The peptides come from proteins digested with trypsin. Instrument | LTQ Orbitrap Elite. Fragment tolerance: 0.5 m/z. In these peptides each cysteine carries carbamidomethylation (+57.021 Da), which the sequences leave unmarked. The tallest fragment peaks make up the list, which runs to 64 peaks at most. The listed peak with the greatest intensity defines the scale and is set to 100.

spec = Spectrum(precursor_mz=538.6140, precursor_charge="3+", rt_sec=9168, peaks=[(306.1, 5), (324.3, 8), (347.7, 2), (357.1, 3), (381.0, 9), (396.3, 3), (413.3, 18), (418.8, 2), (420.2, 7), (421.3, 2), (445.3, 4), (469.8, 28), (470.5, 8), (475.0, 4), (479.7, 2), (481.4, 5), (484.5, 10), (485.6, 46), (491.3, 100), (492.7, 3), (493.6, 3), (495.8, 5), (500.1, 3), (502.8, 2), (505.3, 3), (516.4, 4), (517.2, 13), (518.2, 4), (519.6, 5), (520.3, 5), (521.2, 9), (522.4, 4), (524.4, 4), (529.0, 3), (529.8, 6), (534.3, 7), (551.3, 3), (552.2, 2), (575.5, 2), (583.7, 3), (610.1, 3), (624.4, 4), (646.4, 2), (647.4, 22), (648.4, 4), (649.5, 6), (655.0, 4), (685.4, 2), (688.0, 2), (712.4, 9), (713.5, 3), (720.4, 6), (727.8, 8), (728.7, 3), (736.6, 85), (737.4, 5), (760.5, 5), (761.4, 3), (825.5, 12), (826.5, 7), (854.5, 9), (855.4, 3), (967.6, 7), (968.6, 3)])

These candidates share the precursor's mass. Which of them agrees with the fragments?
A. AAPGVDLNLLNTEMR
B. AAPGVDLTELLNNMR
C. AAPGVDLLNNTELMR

Pick B, AAPGVDLTELLNNMR. Totals of matched b and y ions: 8 for A, 17 for B and 11 for C.

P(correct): 99%
Identified fragments:
306.1 y2
381.0 y6(2+)
396.3 b5
420.2 y3
421.3 y3 M+1
445.3 y7(2+)
484.5 b10(2+)
495.8 y8(2+)
517.2 y4-17
518.2 y4-17 M+1
534.3 y4
624.4 b7
647.4 y5
648.4 y5 M+1
688.0 y12(2+)
736.6 y13(2+)
760.5 y6
761.4 y6 M+1
854.5 b9
855.4 b9 M+1
967.6 b10
968.6 b10 M+1